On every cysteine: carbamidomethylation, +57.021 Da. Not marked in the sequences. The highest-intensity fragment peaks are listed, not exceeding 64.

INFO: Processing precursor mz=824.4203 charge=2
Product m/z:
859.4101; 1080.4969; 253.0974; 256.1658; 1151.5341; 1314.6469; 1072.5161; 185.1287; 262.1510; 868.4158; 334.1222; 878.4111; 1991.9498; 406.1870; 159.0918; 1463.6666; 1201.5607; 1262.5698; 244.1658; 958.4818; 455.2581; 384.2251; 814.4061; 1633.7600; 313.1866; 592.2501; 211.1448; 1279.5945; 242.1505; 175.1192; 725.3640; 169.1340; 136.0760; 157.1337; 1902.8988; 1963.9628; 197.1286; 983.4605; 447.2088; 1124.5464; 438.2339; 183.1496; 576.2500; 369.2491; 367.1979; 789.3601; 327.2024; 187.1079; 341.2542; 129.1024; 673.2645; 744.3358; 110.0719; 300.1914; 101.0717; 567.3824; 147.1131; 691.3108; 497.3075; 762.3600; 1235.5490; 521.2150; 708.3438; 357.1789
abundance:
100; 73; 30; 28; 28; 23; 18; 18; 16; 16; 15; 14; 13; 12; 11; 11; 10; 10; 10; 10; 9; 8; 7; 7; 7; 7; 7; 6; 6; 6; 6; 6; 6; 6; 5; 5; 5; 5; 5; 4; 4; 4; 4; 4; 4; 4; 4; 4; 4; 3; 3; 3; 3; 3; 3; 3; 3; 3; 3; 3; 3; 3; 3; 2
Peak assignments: 175.1192 [y1] | 262.1510 [y2] | 868.4158 [y8] | 1080.4969 [y10] | 1151.5341 [y11] | 1279.5945 [y12] | 185.1287 [b2] | 256.1658 [b3] | 369.2491 [b4] | 497.3075 [b5] | 1262.5698 [y12-NH3] | 157.1337 [a2] | 341.2542 [a4] | 313.1866 [ALQ internal] | 384.2251 [AALQ internal] | 101.0717 [Imm-Q]
First choice: IAALQAPDGSFSLDSR
Confidence in the match: confident, 99%
PTMs: none; Elemental formula: C71H114N20O25; Theoretical neutral mass: 1646.8264 Da; Precursor error: -0.2 ppm; Bond coverage: 8 of 15; Species: Trypanosoma brucei; Order not shown by the fragments: I1-A2, P7-D8, G9-D14

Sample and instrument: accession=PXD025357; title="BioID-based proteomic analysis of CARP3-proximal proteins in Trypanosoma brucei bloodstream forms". Organism(s): Trypanosoma brucei. Experimental condition: material: cells; time: bloodstream form. Digestion was done with trypsin. MS/MS acquired on Q Exactive. Fragment m/z values are singly charged equivalents where a charge could be assigned, and as recorded otherwise.